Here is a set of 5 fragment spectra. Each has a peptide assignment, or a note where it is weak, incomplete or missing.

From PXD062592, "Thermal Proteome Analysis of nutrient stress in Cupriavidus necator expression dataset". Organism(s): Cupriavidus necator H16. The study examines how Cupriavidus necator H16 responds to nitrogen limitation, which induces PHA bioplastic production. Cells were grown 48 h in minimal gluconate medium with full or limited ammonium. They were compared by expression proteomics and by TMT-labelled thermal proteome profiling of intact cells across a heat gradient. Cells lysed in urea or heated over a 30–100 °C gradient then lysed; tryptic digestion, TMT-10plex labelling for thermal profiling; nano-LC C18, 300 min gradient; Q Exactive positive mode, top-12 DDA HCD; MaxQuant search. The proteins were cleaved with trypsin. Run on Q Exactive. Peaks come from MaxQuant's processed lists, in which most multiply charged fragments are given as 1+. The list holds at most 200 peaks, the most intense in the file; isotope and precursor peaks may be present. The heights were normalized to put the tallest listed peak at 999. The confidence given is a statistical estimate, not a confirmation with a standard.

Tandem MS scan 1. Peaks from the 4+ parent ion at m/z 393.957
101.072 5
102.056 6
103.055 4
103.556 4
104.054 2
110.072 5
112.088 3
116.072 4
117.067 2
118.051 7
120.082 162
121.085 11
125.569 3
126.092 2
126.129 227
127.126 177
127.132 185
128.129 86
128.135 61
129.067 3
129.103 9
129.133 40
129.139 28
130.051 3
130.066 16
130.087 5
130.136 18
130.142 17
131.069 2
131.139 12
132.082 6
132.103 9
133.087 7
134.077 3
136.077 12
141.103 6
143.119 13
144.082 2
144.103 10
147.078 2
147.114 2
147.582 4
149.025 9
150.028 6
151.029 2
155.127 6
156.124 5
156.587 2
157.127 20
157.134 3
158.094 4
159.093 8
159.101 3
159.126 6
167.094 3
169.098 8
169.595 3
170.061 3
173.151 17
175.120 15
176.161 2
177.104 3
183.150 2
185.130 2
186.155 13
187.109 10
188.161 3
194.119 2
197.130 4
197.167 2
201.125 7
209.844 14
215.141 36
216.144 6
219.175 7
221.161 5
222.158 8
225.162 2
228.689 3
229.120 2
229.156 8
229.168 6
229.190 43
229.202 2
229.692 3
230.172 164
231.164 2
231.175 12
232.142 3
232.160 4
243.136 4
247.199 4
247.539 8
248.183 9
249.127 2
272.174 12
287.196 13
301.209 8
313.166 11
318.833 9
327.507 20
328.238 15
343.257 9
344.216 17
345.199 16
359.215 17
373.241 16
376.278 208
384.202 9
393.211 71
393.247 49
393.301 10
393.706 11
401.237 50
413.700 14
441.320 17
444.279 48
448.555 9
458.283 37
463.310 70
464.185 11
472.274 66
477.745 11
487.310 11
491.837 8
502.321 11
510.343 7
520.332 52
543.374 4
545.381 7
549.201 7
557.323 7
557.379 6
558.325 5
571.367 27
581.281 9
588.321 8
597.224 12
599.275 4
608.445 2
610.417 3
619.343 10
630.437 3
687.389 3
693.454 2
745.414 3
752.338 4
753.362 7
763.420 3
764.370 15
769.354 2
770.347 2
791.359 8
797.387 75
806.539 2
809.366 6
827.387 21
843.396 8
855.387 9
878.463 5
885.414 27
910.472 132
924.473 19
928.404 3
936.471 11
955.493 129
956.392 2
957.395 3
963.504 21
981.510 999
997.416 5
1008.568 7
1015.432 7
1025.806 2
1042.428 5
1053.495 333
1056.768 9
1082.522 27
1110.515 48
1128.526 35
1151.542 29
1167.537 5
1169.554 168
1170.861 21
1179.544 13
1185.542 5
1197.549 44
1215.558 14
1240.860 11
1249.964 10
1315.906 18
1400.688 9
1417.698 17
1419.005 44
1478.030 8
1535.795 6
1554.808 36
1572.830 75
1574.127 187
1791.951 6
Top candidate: (+229.16)-GGGAFPALDGSK(+229.16) and a calcium ion in place of two protons (+37.947 Da), position not fixed by the fragments
Est. probability: 0.90
Source protein: Cytochrome c oxidase subunit 2 (ctaC, Q0KES8); Location: 311-322
Ions assigned: immonium F (120.082), immonium F isotope (121.085), reporter ion (126.129), reporter ion (127.126), reporter ion (127.132), reporter ion (128.129), reporter ion (128.135), reporter ion (129.133), reporter ion (129.139), reporter ion (130.136), reporter ion (130.142), reporter ion (131.139), intact tag (230.172), intact tag isotope (231.175), y2^2+ (232.160), b1 (287.196), b2 (344.216), a3 (373.241), y1 (376.278), b3 (401.237), a4 (444.279), y2 (463.310), b4 (472.274), y7^2+ (477.745), y3-18 (502.321), y3 (520.332), b5 (619.343), y7-18 (936.471), b9 (1053.495), a10 (1082.522), b10 (1110.515), a11 (1169.554), b11-18 (1179.544), b11 (1197.549)

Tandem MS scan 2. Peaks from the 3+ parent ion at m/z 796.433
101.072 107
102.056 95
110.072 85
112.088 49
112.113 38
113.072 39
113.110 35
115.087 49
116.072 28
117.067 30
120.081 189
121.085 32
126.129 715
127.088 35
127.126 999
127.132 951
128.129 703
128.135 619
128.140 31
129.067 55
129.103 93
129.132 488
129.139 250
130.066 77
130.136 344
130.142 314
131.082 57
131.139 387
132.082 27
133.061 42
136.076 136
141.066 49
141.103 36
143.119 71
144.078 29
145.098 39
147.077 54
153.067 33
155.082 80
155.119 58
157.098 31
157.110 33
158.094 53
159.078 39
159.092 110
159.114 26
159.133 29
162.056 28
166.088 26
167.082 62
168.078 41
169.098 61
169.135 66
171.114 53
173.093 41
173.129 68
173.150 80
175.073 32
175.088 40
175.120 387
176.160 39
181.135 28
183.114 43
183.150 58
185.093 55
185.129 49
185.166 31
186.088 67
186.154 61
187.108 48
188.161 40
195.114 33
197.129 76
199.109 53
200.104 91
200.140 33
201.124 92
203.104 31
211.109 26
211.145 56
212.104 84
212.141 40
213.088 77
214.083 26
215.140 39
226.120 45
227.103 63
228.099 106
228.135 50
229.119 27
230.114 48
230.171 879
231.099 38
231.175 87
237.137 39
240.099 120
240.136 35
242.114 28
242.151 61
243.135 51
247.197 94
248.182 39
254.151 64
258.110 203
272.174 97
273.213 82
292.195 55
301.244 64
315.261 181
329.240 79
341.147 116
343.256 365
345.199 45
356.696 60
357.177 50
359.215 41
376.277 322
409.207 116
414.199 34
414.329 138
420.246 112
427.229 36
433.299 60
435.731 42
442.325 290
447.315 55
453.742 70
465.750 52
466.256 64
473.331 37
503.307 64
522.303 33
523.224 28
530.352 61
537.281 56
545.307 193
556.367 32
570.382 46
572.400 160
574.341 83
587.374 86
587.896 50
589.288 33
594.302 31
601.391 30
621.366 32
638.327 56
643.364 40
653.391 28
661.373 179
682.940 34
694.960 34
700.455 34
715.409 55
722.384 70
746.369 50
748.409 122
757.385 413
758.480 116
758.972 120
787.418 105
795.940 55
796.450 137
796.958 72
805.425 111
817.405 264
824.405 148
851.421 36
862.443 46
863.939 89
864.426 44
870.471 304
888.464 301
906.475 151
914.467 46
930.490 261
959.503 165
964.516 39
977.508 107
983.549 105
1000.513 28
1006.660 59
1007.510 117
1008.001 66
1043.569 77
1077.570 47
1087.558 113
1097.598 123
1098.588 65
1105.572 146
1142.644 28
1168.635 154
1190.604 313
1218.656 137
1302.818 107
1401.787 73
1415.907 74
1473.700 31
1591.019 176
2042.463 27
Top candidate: (+229.16)-VSSASSGTAQLANILPDQIER at M+1
Est. probability: 0.99
Chemical formula: C98[13C]4H173N28[15N]O36; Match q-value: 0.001
Ions assigned: immonium Q (101.072), immonium E (102.056), immonium R-17 (112.088), reporter ion (126.129), reporter ion (127.126), reporter ion (127.132), reporter ion (128.129), reporter ion (128.135), reporter ion (128.140), reporter ion (129.132), reporter ion (129.139), reporter ion (130.136), reporter ion (130.142), reporter ion (131.139), y1-18 (157.110), y1-17 (158.094), y1 (175.120), internal GTA-18 (212.104), internal GTA (230.114), intact tag (230.171), intact tag isotope (231.175), a1 (301.244), b1 (329.240), internal PDQ (341.147), internal DQI (357.177), y7-17^2+ (427.229), b3 (503.307), y4 (545.307), b4 (574.341), b5-18 (643.364), b5 (661.373), b6 (748.409), y6 (757.385), b7-18 (787.418), b7 (805.425), y7 (870.471), b8-18 (888.464), b8 (906.475), b9-18 (959.503), b9 (977.508), y8 (983.549), a10 (1077.570), b10-18 (1087.558), y9 (1097.598), b10 (1105.572), y10 (1168.635), b11 (1218.656)

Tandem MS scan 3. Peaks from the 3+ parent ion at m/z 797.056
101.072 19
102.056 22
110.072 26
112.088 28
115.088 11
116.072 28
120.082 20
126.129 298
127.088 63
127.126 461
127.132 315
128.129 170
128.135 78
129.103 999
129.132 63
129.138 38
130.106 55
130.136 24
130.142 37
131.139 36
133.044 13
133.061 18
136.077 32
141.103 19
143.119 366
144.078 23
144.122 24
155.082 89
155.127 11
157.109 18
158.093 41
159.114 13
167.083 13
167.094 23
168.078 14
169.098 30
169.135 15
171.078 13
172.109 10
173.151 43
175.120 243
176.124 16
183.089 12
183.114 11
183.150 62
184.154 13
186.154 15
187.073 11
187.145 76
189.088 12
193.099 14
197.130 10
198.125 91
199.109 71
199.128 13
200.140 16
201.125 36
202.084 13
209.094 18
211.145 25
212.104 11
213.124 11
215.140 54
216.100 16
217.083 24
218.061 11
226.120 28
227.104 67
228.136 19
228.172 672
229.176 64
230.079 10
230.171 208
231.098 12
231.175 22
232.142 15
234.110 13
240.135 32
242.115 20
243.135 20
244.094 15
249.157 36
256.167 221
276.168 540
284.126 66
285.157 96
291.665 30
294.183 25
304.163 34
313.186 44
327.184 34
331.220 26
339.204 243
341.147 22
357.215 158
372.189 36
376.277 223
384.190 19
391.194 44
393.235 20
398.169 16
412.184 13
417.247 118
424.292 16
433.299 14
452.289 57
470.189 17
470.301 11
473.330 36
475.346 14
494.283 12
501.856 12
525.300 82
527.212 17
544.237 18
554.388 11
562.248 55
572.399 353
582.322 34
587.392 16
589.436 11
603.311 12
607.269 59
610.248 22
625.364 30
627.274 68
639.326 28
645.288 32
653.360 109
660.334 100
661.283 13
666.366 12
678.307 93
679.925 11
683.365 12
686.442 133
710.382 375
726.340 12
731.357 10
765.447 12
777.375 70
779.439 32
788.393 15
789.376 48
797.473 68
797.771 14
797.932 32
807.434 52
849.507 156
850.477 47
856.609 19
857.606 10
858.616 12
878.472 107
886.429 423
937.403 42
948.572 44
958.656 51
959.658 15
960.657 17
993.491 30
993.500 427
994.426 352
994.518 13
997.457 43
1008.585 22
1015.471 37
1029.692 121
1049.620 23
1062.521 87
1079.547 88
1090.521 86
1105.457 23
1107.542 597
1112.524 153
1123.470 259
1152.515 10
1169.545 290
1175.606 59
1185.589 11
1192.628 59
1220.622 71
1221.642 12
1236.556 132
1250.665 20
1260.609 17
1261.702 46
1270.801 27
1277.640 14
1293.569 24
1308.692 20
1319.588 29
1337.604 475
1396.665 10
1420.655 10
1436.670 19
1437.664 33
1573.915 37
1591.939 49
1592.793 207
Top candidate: (+229.16)-TH(+57.02)GAGPADNIGPEPEGADLER
Est. probability: 0.90
Chemical formula: C97[13C]4H158N29[15N]O37; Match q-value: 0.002; Source protein: Catalase-peroxidase (katG, Q0K815); Location: 287-307
Ions assigned: immonium E (102.056), immonium H (110.072), immonium R-17 (112.088), reporter ion (126.129), reporter ion (127.126), reporter ion (127.132), reporter ion (128.129), reporter ion (128.135), reporter ion (129.132), reporter ion (129.138), reporter ion (130.136), reporter ion (130.142), reporter ion (131.139), y1-18 (157.109), y1-17 (158.093), y1 (175.120), y1 isotope (176.124), internal AGP (226.120), intact tag (230.171), intact tag isotope (231.175), internal GAD (244.094), internal PAD (284.126), internal NIG (285.157), b3^2+ (291.665), y2 (304.163), b4^2+ (327.184), b1 (331.220), internal GPAD (341.147), internal PADN (398.169), y3 (417.247), internal PEGAD (470.189), b2 (525.300), b3 (582.322), y5 (603.311), a4 (625.364), b11^2+ (639.326), b4 (653.360), y6 (660.334), b5 (710.382), a6 (779.439), y7 (789.376), b6 (807.434), a7 (850.477), b7 (878.472), y8 (886.429), b8 (993.491), y9-18 (997.457), y9 (1015.471), a9 (1079.547), b9-17 (1090.521), b9 (1107.542), y10 (1112.524), y11-17 (1152.515), y11 (1169.545), a10 (1192.628), b10 (1220.622), b11 (1277.640), y13 (1396.665)

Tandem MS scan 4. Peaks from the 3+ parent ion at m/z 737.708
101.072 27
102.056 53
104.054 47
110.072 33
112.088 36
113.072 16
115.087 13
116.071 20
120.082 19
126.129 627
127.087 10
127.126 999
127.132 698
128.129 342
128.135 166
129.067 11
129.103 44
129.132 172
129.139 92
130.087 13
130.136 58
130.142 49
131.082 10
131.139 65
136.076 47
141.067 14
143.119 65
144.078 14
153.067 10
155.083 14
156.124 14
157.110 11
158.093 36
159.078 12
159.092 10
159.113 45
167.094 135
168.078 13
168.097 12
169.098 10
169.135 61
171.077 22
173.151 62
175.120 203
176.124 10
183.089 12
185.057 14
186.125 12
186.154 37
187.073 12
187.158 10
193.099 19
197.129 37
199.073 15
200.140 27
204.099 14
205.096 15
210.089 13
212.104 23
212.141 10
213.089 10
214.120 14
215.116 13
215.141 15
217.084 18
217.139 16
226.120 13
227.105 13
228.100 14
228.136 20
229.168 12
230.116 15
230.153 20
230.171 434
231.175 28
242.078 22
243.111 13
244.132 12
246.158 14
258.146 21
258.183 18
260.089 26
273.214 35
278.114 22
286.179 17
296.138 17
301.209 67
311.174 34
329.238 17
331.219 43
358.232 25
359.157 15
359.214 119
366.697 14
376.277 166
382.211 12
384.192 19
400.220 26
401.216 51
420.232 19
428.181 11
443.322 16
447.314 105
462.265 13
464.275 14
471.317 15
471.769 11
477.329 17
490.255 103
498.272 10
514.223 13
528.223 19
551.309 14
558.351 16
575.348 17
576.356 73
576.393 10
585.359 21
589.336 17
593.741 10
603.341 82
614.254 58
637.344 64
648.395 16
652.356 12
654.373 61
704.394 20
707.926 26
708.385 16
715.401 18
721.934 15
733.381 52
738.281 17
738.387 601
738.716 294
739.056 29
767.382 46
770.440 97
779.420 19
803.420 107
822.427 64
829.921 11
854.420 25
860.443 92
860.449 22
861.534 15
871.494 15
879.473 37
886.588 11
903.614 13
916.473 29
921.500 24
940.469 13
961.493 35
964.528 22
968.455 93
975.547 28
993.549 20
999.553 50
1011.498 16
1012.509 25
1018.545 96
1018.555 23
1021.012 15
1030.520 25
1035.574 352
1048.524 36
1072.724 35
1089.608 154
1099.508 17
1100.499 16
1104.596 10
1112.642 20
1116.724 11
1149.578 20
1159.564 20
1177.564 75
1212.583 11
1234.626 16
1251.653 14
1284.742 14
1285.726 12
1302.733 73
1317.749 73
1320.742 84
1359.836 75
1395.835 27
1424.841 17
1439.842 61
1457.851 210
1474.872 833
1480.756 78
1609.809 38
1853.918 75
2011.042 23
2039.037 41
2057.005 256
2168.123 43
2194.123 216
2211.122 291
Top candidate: (+229.16)-AYSTDSNMLGATH(+57.02)EAK(+229.16)
Est. probability: 0.40
Ions assigned: immonium E (102.056), immonium M (104.054), immonium H (110.072), reporter ion (126.129), reporter ion (127.126), reporter ion (127.132), reporter ion (128.129), reporter ion (128.135), reporter ion (129.132), reporter ion (129.139), reporter ion (130.136), reporter ion (130.142), reporter ion (131.139), immonium Y (136.076), intact tag (230.171), intact tag isotope (231.175), a1 (273.214), b1 (301.209), y1 (376.277), y2 (447.314), b2 (464.275), y6^2+ (471.769), b3 (551.309), y3-18 (558.351), y3 (576.356), b4 (652.356), b5 (767.382), y4 (770.440), b6 (854.420), y5 (871.494), a7 (940.469), b7 (968.455), y7 (999.553), b8 (1099.508), y8 (1112.642), b9 (1212.583), parent (2211.122)

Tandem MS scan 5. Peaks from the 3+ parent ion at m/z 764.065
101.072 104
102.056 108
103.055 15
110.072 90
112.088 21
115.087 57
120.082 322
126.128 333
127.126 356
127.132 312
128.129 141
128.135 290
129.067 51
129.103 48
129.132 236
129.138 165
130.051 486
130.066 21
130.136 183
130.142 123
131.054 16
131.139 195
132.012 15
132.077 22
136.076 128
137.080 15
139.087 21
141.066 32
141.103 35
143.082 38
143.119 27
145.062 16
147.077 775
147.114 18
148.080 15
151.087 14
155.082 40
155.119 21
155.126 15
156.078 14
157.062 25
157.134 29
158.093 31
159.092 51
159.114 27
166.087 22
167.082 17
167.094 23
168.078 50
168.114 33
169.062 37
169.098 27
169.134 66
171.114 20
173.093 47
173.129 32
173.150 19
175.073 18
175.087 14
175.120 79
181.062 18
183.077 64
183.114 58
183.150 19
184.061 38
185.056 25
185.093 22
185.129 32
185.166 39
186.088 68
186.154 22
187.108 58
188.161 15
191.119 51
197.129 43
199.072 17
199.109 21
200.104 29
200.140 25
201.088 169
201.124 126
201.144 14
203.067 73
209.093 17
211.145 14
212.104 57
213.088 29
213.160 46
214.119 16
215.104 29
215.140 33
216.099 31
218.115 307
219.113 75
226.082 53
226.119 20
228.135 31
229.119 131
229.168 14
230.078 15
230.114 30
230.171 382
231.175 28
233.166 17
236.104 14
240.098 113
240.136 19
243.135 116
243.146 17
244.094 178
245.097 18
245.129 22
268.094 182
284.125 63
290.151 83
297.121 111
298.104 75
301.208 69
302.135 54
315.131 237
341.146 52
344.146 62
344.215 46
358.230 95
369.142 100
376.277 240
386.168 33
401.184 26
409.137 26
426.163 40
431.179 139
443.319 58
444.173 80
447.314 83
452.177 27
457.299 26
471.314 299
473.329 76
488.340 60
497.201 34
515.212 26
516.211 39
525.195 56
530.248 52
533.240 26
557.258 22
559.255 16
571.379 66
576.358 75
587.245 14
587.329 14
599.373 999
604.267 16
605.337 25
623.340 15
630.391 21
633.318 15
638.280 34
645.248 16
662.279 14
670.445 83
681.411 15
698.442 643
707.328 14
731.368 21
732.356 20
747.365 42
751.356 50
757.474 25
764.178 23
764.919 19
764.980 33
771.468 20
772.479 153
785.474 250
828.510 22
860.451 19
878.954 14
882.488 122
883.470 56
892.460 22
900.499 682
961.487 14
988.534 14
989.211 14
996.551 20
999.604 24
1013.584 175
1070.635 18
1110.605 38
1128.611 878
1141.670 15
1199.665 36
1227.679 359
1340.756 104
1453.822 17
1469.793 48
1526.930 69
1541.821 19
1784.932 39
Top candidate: (+229.16)-AGLQVSDLDVIEANEAFAAQ
Est. probability: 0.99
Chemical formula: C97[13C]4H161N24[15N]O35; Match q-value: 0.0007; Source protein: Beta-ketothiolase BktB (bktB, Q0KBP1); Location: 305-324; Cleavage: one end was not made by the enzyme
Ions assigned: immonium Q (101.072), immonium E (102.056), internal AA-28 (115.087), immonium F (120.082), reporter ion (126.128), reporter ion (127.126), reporter ion (127.132), reporter ion (128.129), reporter ion (128.135), y1-18 (129.067), reporter ion (129.132), reporter ion (129.138), reporter ion (130.136), reporter ion (130.142), reporter ion (131.139), internal AA (143.082), internal GL-28 (143.119), y1 (147.077), y1 isotope (148.080), internal AN-28 (158.093), internal VS-28 (159.114), internal VS-18 (169.098), internal GL (171.114), internal SD-28 (175.073), internal SD-18 (185.056), internal VI-28 (185.166), internal AN (186.088), internal VS (187.108), internal AF-28 (191.119), y2-18 (200.104), internal QV-28 (200.140), y2-17 (201.088), internal DL-28 (201.124), internal SD (203.067), internal VI (213.160), internal DV (215.104), internal IE-28 (215.140), internal NE-28 (216.099), y2 (218.115), internal AF (219.113), internal NE-18 (226.082), internal QV (228.135), internal DL (229.119), intact tag (230.171), intact tag isotope (231.175), internal IE (243.135), internal NE (244.094), internal NE isotope (245.097), internal VSD-18 (284.125), internal AFA (290.151), internal EAN-18 (297.121), b1 (301.208), internal VSD (302.135), internal EAN (315.131), internal DLD (344.146), b2 (358.230), internal ANEA (386.168), internal SDLD (431.179), a3 (443.319), internal EANE (444.173), b3 (471.314), a4 (571.379), b4 (599.373), a5 (670.445), b5-17 (681.411), b5 (698.442), a6 (757.474), b6 (785.474), b7-18 (882.488), b7-17 (883.470), b7 (900.499), b8-17 (996.551), b8 (1013.584), b9-18 (1110.605), b9 (1128.611), b10 (1227.679), b11 (1340.756)